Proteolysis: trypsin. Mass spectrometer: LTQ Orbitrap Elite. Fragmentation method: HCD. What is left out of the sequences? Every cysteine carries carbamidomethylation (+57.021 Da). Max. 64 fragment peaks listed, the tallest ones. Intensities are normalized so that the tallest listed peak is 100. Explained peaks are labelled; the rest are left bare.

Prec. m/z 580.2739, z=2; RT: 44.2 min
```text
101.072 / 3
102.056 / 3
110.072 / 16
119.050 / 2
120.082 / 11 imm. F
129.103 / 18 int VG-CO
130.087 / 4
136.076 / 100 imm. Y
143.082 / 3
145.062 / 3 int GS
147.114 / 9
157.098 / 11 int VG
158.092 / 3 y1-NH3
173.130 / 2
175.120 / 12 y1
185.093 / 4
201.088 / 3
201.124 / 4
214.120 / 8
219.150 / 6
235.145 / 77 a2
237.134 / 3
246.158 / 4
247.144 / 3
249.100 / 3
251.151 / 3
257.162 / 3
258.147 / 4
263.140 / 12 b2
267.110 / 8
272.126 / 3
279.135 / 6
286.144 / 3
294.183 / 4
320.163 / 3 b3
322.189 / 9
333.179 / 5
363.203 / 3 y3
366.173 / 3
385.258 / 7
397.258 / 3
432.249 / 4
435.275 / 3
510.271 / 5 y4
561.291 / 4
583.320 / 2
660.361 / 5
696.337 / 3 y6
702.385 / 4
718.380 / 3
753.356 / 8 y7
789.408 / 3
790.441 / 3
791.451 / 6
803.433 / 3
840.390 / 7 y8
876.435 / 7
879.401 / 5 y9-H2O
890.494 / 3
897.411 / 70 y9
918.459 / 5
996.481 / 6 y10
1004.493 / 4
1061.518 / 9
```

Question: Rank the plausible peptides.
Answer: YVGSGDAFSTR (confidence 0.99)

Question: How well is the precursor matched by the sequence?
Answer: Against the calculated m/z of 580.2726, the error is +2.3 ppm.